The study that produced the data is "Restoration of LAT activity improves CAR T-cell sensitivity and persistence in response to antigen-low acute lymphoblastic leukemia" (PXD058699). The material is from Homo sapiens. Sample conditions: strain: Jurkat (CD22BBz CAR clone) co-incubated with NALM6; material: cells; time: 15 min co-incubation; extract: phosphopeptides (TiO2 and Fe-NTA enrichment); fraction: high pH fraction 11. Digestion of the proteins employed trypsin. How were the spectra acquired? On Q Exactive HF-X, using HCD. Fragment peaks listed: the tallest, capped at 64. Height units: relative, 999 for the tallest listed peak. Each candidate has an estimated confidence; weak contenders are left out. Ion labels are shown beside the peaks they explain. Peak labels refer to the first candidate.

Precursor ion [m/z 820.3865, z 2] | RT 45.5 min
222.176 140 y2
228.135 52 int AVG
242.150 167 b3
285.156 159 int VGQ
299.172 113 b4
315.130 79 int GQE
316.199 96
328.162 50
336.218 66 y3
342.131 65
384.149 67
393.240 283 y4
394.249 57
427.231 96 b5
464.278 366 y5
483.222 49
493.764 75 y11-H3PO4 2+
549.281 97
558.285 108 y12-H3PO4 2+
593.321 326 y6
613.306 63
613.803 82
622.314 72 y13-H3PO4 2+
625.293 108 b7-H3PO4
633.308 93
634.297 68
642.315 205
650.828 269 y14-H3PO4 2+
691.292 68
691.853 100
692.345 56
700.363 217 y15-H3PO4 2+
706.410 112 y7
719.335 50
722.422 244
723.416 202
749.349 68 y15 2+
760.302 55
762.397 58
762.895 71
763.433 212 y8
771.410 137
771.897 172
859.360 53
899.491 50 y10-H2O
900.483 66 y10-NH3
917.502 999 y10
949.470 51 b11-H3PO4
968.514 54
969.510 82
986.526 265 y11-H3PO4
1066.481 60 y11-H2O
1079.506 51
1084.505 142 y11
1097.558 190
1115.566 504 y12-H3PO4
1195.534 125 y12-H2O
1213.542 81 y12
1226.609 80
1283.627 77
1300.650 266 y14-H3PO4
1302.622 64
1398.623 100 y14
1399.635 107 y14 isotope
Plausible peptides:
1) AAVGQES[+79.9663]PGGLEAGNAK[+4.0251] 99%
Mods: phosphorylation on S7 and a SILAC label on K17; Molecular formula: C64H103[2H]4N20O28P; Monoisotopic mass: 1638.7552 Da; Matched intensity: 67%; Bonds covered: 13 of 16; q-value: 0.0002; Protein: Sister chromatid cohesion protein PDS5 homolog A (PDS5A, Q29RF7); Protein positions: 1299-1315; Protein's organism: Homo sapiens; Residues the ladder does not order: P8-G9, A16-K17